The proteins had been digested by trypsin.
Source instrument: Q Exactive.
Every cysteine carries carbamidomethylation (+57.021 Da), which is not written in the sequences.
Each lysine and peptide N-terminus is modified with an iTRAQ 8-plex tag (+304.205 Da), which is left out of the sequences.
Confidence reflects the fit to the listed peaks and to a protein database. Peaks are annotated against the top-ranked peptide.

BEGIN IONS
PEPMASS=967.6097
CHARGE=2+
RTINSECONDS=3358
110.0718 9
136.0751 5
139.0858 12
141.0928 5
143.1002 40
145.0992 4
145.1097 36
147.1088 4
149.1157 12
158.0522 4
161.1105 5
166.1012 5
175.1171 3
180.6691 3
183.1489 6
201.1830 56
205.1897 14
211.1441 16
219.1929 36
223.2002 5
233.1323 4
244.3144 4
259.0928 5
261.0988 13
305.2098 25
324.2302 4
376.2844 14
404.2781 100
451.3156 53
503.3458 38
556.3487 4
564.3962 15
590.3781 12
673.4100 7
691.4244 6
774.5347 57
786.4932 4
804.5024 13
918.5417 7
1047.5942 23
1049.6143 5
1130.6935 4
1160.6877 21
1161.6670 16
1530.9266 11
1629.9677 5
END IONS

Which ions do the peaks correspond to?
451.3156 = y1 +K | 564.3962 = y2 +L | 774.5347 = y4 +PL | 1130.6935 = y7 +NEL | 1530.9266 = y11 | 404.2781 = b1 +V | 503.3458 = b2 +V | 590.3781 = b3 +S | 691.4244 = b4 +T | 804.5024 = b5 +L | 918.5417 = b6 +N | 1047.5942 = b7 +E | 1160.6877 = b8 +L | 673.4100 = b4-H2O | 786.4932 = b5-H2O | 376.2844 = a1 | 183.1489 = int. LP-CO | 211.1441 = int. LP | 305.2098 = cleaved tag

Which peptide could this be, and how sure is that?
VVSTLNELPLLK
P(correct): 99%